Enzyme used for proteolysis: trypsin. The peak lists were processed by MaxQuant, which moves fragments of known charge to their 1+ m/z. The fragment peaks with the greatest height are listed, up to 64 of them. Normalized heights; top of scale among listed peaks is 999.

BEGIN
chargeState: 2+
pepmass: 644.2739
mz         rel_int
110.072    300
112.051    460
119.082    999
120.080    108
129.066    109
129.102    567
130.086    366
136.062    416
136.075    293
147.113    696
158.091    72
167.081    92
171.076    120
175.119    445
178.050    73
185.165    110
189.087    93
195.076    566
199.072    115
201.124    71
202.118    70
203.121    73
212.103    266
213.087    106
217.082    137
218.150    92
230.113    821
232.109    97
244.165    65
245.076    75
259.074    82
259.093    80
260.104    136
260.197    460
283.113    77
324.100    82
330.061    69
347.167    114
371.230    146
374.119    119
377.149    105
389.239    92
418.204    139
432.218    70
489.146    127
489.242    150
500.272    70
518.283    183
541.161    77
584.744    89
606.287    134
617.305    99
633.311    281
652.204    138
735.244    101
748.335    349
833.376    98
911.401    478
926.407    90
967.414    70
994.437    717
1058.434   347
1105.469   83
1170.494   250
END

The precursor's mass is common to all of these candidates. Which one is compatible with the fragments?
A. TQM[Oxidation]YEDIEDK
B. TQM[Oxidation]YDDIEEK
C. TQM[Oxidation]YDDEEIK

C, sequence TQM[Oxidation]YDDEEIK.

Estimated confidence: very strong, 99%
Labelled peaks: y1 at 147.113; y2 at 260.197; y3 at 389.239; y4 at 518.283; y5 at 633.311; y6 at 748.335; y7 at 911.401; y8 at 1058.434; b2 at 230.113; b3 at 377.149; y1-H2O at 129.102; y1-NH3 at 130.086; y3-H2O at 371.230; y4-H2O at 500.272; y8-CH4SO at 994.437; y9-H2O++ at 584.744; b2-H2O at 212.103; b2-NH3 at 213.087; a2 at 202.118; int. DEE at 374.119; int. DDEE at 489.146; int. M[Oxidation]YDD at 541.161; Imm-Y at 136.075